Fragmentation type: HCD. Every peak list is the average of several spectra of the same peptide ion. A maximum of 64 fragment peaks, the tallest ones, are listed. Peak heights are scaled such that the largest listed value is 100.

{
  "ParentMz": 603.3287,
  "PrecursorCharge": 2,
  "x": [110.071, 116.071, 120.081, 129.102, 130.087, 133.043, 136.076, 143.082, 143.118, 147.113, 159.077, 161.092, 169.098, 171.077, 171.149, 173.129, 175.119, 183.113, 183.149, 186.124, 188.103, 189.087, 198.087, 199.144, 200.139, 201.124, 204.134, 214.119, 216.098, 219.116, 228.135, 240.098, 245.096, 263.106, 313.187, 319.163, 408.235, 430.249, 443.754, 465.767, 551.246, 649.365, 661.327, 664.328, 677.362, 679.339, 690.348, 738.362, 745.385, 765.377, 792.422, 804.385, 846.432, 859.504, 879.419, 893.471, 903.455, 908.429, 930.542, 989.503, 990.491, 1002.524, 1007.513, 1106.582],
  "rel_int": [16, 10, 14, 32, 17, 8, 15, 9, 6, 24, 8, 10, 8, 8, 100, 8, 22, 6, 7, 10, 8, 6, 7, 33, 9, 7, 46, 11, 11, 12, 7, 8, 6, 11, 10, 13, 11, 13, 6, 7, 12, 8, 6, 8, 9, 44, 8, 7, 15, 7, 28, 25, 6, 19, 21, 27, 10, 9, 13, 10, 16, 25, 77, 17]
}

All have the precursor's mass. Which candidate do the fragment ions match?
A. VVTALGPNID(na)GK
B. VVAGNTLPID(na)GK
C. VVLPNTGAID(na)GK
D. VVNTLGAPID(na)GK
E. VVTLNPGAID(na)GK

(D)

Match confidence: secure, 99%
Fragment assignments: {"147.113": "y1", "204.134": "y2", "679.339": "y7", "792.422": "y8", "893.471": "y9", "1007.513": "y10", "1106.582": "y11", "199.144": "b2", "313.187": "b3", "1002.524": "b10", "129.102": "y1-18", "130.087": "y1-17", "186.124": "y2-18", "661.327": "y7-18", "989.503": "y10-18", "990.491": "y10-17", "171.149": "a2", "169.098": "int. AP", "188.103": "int. NT-28", "198.087": "int. NT-18", "214.119": "int. VN", "216.098": "int. NT"}